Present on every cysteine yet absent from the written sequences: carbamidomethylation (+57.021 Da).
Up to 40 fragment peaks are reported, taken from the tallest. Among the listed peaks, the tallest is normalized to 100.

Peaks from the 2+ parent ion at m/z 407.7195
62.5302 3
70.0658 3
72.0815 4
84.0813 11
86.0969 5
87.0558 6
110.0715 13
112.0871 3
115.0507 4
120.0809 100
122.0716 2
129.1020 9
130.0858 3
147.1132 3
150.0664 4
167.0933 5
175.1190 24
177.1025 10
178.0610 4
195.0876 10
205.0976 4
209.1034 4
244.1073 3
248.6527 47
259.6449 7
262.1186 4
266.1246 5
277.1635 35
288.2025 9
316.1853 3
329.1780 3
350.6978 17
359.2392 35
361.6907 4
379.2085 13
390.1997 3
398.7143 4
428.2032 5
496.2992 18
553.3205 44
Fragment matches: 86.0969 imm(L/I); 87.0558 a2; 110.0715 imm(H); 112.0871 imm(R-17); 115.0507 b2; 120.0809 imm(F); 167.0933 internal GH-28; 175.1190 y1; 177.1025 internal GF-28; 195.0876 internal GH; 205.0976 internal GF; 209.1034 internal HA; 244.1073 b3-18; 248.6527 y4(2+); 262.1186 b3; 266.1246 internal GHA; 277.1635 y5(2+); 288.2025 y2; 350.6978 y6(2+); 359.2392 y3; 379.2085 y7(2+); 398.7143 prec-18(2+); 496.2992 y4; 553.3205 y5
First choice: GGFGHALR
P(correct): 0.99
Theoretical neutral mass: 813.4246 Da | Precursor error: -0.2 ppm | Explained intensity: 86% | Bonds covered: 7 of 7 | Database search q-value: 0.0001 | Source protein: Sphingolipid long chain base-responsive protein PIL1 (ASPBRDRAFT_673367, A0A1L9UMG1) | Residues: 37-44 | Organism: Aspergillus brasiliensis | Neutral mass: 813.424 Da

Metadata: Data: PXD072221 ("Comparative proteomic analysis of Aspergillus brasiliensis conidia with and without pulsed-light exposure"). The material is from Aspergillus brasiliensis CBS 101740. Experimental condition: strain: CBS 101740; material: conidia; treatment: pulsed light; dose: 1.24 J/cm2. Peptides were produced with trypsin as the protease. The instrument used was Q Exactive HF.